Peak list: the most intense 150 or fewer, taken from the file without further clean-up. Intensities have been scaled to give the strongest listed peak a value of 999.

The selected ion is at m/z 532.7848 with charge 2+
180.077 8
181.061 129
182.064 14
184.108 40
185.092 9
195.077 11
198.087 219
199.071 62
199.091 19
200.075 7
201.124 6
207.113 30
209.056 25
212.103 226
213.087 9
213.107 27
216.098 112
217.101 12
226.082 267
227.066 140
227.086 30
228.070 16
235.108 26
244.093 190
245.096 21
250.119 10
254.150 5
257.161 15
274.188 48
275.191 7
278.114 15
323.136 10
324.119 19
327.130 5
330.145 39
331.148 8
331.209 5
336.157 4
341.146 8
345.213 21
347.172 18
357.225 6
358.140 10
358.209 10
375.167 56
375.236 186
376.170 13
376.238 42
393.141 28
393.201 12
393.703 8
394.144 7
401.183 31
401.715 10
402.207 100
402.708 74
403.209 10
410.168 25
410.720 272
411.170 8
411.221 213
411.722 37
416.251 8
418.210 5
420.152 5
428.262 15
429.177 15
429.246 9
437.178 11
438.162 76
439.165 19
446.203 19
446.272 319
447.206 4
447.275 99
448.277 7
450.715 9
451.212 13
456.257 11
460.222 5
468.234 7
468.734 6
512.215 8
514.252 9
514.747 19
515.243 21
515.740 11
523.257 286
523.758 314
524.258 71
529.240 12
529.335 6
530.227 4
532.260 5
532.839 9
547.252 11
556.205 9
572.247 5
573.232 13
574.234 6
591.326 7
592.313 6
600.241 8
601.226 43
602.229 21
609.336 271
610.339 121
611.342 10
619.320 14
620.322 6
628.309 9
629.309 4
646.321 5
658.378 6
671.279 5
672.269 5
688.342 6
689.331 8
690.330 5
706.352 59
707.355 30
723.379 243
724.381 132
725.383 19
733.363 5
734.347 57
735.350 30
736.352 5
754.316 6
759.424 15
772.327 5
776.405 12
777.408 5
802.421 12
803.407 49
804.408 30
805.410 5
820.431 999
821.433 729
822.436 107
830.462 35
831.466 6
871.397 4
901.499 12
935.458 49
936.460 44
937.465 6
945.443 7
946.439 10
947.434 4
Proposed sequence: YAATEIAPTK (confidence 90%)
PTMs: none; Elemental formula: C48H77N11O16; Calculated mass: 1063.5550 Da; Precursor mass error: +0.1 ppm; Share of listed intensity explained: 2%; Cleavages seen: 7 of 9; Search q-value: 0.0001; Source protein: Large ribosomal subunit protein uL22 (CTHT_0067970, G0SGY1); Species: Chaetomium thermophilum; Stretches of unproven order: P8-K10
Ion assignments:
y8	830.462
a2	207.113
b2	235.108
y3	345.213
y7	759.424
y9	901.499
y4	416.251
y6	658.378
y5	529.335
y8 M+1	831.466

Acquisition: The sample material stems from Thermochaetoides thermophila. The sample: material: purified mitochondrial complex I. The digesting enzyme was trypsin. MS/MS on Orbitrap Fusion Lumos, fragmentation by HCD.